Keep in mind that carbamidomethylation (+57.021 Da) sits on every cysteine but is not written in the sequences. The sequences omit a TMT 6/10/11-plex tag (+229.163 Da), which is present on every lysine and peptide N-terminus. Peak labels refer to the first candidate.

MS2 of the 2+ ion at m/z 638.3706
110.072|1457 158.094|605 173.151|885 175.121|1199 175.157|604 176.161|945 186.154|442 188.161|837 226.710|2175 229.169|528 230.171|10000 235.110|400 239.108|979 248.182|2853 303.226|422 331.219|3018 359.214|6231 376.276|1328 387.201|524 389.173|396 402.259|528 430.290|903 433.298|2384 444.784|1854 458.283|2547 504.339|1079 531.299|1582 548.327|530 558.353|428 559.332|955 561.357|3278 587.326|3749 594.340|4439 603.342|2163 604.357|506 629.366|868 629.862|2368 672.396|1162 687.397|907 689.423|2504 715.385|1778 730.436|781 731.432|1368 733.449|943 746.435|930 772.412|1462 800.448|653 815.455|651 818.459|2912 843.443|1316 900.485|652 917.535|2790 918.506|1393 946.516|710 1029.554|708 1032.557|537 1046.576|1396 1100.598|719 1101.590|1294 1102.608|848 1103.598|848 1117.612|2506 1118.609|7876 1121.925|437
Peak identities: 376.276 (y1 +K), 433.298 (y2 +G), 504.339 (y3 +A), 561.357 (y4 +G), 689.423 (y5 +Q), 818.459 (y6 +E), 917.535 (y7 +V), 359.214 (b1 +E), 458.283 (b2 +V), 587.326 (b3 +E), 715.385 (b4 +Q), 772.412 (b5 +G), 843.443 (b6 +A), 672.396 (y5-NH3), 800.448 (y6-H2O), 331.219 (a1), 430.290 (a2), 559.332 (a3), 687.397 (a4), 815.455 (a6), 629.366 (p-H2O++), 629.862 (p-NH3++), 230.171 (intact tag)
Proposed peptides:
- EVEQGAGK (prob. 90%)
Modified residues: only the fixed ones; Molecular formula: C49[13C]8H96N12[15N]2O18; Error: +2.4 ppm; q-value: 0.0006; Measured neutral mass: 1274.727 Da

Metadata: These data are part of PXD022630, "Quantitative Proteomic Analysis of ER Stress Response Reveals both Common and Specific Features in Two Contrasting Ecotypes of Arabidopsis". Source species: Arabidopsis thaliana. The study compares the proteome response to endoplasmic reticulum stress, induced by tunicamycin, in seedlings of two Arabidopsis ecotypes (Col and Ler) differing in stress sensitivity, with a bzip28 bzip60 double mutant in the Col background as a further control. Untreated and treated seedlings were analysed in three biological replicates using TMT isobaric labelling, so each run holds a mix of conditions. Experimental condition: material: whole seedlings. Digest: trypsin. Instrument: Q Exactive, HCD.